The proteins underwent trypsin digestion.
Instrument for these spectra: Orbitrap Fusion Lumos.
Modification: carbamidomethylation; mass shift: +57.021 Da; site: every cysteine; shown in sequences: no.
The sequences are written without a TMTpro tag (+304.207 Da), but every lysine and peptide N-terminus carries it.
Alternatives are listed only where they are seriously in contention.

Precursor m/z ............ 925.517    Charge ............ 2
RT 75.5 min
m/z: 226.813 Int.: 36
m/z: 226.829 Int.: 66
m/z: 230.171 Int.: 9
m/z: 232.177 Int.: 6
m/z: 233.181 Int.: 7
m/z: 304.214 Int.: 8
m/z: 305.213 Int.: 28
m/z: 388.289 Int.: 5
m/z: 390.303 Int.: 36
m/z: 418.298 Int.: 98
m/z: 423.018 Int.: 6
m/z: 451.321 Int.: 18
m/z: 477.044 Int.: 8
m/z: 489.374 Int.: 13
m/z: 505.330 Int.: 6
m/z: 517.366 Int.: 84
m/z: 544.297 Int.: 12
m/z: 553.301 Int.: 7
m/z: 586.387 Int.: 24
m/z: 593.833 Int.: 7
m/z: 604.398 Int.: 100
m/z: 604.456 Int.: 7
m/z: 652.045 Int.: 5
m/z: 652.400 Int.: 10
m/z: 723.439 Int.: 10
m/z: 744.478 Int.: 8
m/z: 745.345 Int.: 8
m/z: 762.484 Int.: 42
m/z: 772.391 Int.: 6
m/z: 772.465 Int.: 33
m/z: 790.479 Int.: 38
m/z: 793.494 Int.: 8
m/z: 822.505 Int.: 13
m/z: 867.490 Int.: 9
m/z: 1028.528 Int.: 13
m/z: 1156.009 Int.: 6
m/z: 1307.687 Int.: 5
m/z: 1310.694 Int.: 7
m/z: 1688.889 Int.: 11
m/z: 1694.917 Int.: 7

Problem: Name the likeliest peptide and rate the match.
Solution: LSFAVSEETMK (98%)

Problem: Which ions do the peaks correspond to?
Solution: 305.213 intact tag | 390.303 a1 | 418.298 b1 | 451.321 y1 | 505.330 b2 | 652.400 b3 | 723.439 b4 | 822.505 b5 | 1028.528 y6

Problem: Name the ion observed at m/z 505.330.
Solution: m/z 505.330 is identified as b2, representing the first 2 residues (LS), charge 1+.

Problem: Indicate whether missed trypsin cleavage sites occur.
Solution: No missed cleavages.